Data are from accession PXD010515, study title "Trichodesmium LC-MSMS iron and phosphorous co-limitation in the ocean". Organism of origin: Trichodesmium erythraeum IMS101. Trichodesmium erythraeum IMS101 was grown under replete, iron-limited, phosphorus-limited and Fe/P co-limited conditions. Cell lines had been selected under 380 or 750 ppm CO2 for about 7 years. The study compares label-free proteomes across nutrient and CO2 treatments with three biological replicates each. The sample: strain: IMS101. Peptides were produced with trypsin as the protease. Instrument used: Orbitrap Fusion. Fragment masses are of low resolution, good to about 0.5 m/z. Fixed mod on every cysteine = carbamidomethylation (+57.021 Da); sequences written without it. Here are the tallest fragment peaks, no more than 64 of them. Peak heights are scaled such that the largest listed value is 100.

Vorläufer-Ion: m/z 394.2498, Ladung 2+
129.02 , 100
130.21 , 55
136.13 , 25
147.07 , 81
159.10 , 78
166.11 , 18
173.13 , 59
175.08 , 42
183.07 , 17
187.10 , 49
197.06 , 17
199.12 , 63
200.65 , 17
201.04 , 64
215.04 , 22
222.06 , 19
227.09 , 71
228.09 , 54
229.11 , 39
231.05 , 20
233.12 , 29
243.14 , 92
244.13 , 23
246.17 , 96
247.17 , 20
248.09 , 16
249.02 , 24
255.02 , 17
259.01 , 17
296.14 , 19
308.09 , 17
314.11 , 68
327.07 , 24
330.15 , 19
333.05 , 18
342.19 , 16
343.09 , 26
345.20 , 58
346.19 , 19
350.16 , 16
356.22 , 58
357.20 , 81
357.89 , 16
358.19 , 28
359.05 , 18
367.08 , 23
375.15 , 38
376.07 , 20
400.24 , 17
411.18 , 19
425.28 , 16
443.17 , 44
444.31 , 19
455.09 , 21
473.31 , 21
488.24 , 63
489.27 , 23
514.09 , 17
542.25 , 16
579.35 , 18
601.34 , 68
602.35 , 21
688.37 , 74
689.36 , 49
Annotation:
147.07: y1 +K
246.17: y2 +V
375.15: y3 +E
488.24: y4 +L
601.34: y5 +L
688.37: y6 +S
187.10: b2 +VS
542.25: b5 +LLE
129.02: y1-H2O
159.10: a2
489.27: y4 isotope
602.35: y5 isotope
Proposed peptides:
1) VSLLEVK - high
Elemental formula: C36H66N8O11
Calculated monoisotopic mass: 786.4851 Da
Share of listed intensity explained: 30%
Bonds covered: 6 of 6
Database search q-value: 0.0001
Organism: Trichodesmium erythraeum
Measured neutral mass: 786.485 Da
Residues the ladder does not order: none